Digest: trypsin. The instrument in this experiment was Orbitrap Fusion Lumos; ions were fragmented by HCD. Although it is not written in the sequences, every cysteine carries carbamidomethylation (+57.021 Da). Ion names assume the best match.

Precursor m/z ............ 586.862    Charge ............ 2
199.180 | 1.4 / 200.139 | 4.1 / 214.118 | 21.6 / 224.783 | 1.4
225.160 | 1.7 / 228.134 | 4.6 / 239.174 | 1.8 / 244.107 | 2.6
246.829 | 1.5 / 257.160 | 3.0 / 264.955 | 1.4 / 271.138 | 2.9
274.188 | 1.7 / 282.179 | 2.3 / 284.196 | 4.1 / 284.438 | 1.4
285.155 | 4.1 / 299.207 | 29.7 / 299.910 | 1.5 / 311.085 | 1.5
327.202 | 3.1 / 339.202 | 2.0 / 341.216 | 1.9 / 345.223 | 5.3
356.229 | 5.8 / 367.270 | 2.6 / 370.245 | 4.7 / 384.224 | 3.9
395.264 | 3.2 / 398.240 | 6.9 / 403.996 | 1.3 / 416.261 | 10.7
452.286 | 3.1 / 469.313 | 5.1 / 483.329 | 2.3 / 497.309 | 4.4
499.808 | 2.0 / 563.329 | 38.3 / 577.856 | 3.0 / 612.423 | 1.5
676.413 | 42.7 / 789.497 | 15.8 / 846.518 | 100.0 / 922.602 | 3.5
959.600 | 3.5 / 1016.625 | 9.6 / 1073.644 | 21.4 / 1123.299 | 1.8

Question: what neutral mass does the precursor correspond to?
The m/z less the proton mass (1.00728), all multiplied by 2, is 1171.709 Da.

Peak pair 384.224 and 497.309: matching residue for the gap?
The distance between the peaks is 113.085, which fits the residue mass of leucine or isoleucine (L/I), 113.084.

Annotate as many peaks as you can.
274.188 = y2 +VR; 345.223 = y3 +A; 416.261 = y4 +A; 563.329 = y5 +F; 676.413 = y6 +L; 789.497 = y7 +L; 846.518 = y8 +G; 959.600 = y9 +I; 1016.625 = y10 +G; 1073.644 = y11 +G; 214.118 = b3 +VGG; 327.202 = b4 +I; 384.224 = b5 +G; 497.309 = b6 +L; 257.160 = y2-NH3; 299.207 = a4; 356.229 = a5; 469.313 = a6; 577.856 = p-H2O 2+; 228.134 = internal GGI; 284.196 = internal IGL; 285.155 = internal GGIG; 341.216 = internal GIGL

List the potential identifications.
VGGIGLLFAAVR, probability 99%

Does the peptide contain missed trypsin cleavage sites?
No missed sites.

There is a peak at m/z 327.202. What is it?
The signal at m/z 327.202 is annotated b4: the first 4 residues (VGGI), charge 1+.

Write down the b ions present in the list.
b3, b4, b5 and b6.

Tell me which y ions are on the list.
y2, y3, y4, y5, y6, y7, y8, y9, y10 and y11.